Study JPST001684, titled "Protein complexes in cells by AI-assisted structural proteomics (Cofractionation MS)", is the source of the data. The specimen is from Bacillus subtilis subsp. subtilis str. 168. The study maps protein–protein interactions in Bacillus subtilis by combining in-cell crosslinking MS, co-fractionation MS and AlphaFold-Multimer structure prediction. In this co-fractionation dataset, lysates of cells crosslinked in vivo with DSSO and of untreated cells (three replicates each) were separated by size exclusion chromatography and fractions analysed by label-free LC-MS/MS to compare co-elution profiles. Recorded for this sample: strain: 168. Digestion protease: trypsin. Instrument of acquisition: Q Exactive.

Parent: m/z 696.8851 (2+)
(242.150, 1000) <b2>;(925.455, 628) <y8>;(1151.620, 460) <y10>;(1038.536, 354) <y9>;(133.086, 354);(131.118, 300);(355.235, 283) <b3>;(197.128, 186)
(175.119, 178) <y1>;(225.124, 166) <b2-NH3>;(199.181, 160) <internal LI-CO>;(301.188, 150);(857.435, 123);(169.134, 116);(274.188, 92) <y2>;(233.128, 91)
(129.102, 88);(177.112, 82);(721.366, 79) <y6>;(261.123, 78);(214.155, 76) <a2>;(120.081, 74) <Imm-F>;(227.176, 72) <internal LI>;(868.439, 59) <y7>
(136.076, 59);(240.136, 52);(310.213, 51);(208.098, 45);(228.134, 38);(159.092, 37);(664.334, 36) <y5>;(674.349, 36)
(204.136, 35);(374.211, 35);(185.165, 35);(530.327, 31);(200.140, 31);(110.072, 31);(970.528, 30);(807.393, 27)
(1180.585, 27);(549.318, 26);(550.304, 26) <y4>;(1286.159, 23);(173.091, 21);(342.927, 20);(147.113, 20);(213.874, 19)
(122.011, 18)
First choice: IQLIGFGNFEVR
Confidence in the match: 99%
Runners-up: none in contention
Explained intensity: 62%
Cleavages seen: 9 of 11
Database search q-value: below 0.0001
Taxon: Bacillus subtilis
Neutral mass: 1391.756 Da
Residues the ladder does not order: I1-Q2, F9-E10